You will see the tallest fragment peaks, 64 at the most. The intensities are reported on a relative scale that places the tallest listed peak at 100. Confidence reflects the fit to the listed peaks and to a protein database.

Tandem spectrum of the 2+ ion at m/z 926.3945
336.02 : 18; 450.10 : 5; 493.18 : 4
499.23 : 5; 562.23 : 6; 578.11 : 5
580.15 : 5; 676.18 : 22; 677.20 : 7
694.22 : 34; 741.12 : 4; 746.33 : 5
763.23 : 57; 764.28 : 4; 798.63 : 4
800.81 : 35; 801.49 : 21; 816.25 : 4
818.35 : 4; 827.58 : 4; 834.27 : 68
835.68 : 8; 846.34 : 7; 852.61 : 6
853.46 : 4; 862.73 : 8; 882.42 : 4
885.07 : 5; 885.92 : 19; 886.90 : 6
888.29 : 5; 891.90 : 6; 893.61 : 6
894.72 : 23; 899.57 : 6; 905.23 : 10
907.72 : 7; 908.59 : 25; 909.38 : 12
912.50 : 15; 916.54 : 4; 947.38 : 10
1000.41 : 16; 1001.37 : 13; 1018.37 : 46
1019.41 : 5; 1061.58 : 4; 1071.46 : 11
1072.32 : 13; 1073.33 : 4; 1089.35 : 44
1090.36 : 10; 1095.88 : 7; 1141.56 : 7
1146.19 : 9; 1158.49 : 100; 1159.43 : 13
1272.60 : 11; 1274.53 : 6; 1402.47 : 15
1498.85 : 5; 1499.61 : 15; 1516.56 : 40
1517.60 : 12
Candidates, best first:
1. TEM(+15.99)DSNPNLAGQQNPGY, 99%
Formula: C75H114N22O31S
Calculated monoisotopic mass: 1850.7741 Da
Precursor error: +0.2 ppm
Measured neutral mass: 1850.774 Da
Order not shown by the fragments: T1-D4, P7-N8, G11-Q12, P15-Y17
Annotated peaks: y3 = 336.02, y4 = 450.10, y5 = 578.11, y7 = 763.23, y8 = 834.27, y9 = 947.38, y11 = 1158.49, y12 = 1272.60, b4 = 493.18, b5 = 580.15, b6 = 694.22, b8 = 905.23, b9 = 1018.37, b10 = 1089.35, b12 = 1274.53, b13 = 1402.47, b14 = 1516.56, y7-NH3 = 746.33, y8-H2O = 816.25, b5-H2O = 562.23, b6-H2O = 676.18, b8-NH3 = 888.29, b9-H2O = 1000.41, b10-H2O = 1071.46, b10-NH3 = 1072.32, b14-NH3 = 1499.61, y7 M+1 = 764.28, b9 M+1 = 1019.41, b10-NH3 M+1 = 1073.33, b10 M+1 = 1090.36, y11 M+1 = 1159.43, b14 M+1 = 1517.60

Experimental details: The peptides result from digestion with trypsin. Fragmentation by CID; spectra measured on LTQ Orbitrap Velos. Fragment masses are of low resolution, good to about 0.5 m/z.